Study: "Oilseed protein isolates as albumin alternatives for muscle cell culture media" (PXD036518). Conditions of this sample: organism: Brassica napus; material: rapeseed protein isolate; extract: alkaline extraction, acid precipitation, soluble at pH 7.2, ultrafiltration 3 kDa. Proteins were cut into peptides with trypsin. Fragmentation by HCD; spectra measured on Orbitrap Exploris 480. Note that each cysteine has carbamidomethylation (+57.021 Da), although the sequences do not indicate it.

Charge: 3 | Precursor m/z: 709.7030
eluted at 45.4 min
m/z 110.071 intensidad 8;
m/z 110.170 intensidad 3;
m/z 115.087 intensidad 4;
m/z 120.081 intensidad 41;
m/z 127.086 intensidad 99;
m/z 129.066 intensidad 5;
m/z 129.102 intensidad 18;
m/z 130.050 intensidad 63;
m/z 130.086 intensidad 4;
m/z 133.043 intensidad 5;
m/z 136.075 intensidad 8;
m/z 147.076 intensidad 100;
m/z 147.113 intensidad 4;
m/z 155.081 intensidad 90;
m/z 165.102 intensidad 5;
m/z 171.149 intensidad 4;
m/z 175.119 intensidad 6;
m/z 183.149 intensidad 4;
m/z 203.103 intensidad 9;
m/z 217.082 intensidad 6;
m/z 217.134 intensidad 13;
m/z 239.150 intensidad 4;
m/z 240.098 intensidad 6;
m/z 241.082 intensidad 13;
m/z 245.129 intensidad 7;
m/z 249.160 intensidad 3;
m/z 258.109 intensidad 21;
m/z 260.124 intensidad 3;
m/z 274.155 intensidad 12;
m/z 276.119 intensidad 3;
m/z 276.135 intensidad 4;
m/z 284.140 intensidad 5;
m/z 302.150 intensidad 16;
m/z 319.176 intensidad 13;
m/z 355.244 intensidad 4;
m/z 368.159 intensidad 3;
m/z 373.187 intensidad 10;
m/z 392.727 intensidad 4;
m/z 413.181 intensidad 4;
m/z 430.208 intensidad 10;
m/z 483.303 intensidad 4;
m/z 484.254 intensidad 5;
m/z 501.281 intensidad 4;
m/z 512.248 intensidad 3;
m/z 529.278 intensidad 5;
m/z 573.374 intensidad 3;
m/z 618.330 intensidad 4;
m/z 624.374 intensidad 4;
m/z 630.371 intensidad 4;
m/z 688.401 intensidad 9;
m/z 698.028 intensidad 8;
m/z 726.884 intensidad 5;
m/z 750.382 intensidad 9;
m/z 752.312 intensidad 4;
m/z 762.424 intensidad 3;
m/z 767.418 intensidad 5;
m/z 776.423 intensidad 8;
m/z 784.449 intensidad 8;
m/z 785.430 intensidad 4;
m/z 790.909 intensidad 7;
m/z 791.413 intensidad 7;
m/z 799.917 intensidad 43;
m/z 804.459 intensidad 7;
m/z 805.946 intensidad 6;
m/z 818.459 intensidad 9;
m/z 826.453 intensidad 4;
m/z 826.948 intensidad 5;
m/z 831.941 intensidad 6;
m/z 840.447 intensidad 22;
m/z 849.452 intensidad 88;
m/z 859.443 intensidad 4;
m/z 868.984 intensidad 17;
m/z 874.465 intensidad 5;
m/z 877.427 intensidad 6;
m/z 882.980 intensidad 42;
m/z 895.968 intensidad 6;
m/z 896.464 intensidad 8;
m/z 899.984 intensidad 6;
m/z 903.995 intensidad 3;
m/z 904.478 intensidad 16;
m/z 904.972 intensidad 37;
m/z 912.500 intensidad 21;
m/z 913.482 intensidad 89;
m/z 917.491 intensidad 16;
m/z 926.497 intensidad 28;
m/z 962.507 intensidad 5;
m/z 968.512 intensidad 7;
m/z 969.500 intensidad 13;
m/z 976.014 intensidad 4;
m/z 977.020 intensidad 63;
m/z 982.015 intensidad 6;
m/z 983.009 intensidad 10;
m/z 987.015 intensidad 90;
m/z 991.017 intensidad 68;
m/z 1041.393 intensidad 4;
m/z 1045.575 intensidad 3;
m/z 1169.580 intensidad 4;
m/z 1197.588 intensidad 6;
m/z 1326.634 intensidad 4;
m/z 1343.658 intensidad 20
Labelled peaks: 120.081 (imm F), 127.086 (a2), 129.066 (y1-H2O), 130.050 (y1-NH3), 136.075 (imm Y), 147.076 (y1), 155.081 (b2), 217.082 (int ES), 217.134 (int PF-CO), 245.129 (int PF), 258.109 (y2-H2O), 274.155 (a3), 276.119 (y2), 276.135 (int FQ), 284.140 (b3-H2O), 302.150 (b3), 355.244 (int VVR), 373.187 (int PFQ), 392.727 (b7 2+), 413.181 (b4-NH3), 430.208 (b4), 483.303 (int QVVR), 501.281 (a5), 512.248 (b5-NH3), 529.278 (b5), 624.374 (b11 2+), 688.401 (b12 2+), 750.382 (y12 2+), 752.312 (y6), 767.418 (b7-NH3), 784.449 (b7), 790.909 (y13-H2O 2+), 791.413 (y13-H2O 2+ iso1), 799.917 (y13 2+), 818.459 (b14 2+), 840.447 (y14-H2O 2+), 849.452 (y14 2+), 874.465 (b15-NH3 2+), 882.980 (b15 2+), 904.478 (y15-H2O 2+), 904.972 (y15-NH3 2+), 913.482 (y15 2+), 917.491 (b16-H2O 2+), 926.497 (b16 2+), 982.015 (b17-H2O 2+), 987.015 (y16 2+), 991.017 (b17 2+), 1326.634 (y11-NH3), 1343.658 (y11)
Putative peptide: GPFQVVRPPLRQPYESEQ 0.99
PTMs: none; Calculated monoisotopic mass: 2126.0909 Da; Share of listed intensity explained: 75%; Bonds covered: 12 of 17; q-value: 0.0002; Neutral mass: 2126.087 Da; Specificity: one end was not made by the enzyme